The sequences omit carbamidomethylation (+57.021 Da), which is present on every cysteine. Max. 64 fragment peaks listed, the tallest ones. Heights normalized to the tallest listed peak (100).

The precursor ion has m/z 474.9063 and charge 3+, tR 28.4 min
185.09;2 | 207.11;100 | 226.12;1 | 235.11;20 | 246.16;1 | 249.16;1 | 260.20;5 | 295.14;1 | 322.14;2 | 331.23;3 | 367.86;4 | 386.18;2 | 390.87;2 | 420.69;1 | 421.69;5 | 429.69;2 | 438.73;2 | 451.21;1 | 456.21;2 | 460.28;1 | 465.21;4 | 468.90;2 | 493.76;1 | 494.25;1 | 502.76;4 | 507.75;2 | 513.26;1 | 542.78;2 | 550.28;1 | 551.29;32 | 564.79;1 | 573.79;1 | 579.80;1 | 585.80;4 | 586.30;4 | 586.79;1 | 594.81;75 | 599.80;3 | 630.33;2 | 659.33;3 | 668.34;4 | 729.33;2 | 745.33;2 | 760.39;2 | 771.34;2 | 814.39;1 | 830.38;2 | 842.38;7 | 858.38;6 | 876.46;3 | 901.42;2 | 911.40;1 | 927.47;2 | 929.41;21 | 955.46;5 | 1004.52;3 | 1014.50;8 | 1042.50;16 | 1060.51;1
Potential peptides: {"SFSPQMREEAIK": 0.99}
Modifications: none | Calculated monoisotopic mass: 1421.6973 Da | Intensity explained: 71% | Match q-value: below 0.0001 | From protein: Early meiotic induction protein 1 (CTHT_0007440, G0RYP7) | Location: 183-194 | Taxon: Chaetomium thermophilum | Observed mass: 1421.697 Da | Order not fixed by the main ion series: M6-E8, I11-K12
Assigned peaks: 185.09 internal SP, 207.11 a2+, 226.12 internal PQ, 235.11 b2+, 260.20 y2+, 322.14 b3+, 331.23 y3+, 367.86 y9+++, 438.73 y7++, 460.28 y4+, 468.90 prec-H2O+++, 493.76 y8-H2O++, 494.25 y8-NH3++, 502.76 y8++, 542.78 y9-NH3++, 551.29 y9++, 585.80 y10-H2O++, 586.30 y10-H2O++ isotope, 594.81 y10++, 659.33 y11-H2O++, 668.34 y11++, 771.34 internal PQMREE, 876.46 y7+, 1004.52 y8+

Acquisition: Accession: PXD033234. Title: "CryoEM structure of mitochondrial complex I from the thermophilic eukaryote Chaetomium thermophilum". The biological source of the sample is Thermochaetoides thermophila. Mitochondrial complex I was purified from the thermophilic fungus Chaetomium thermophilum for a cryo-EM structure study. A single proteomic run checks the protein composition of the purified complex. The protease here was trypsin. Fragment spectra were generated by HCD and measured on Orbitrap Fusion Lumos.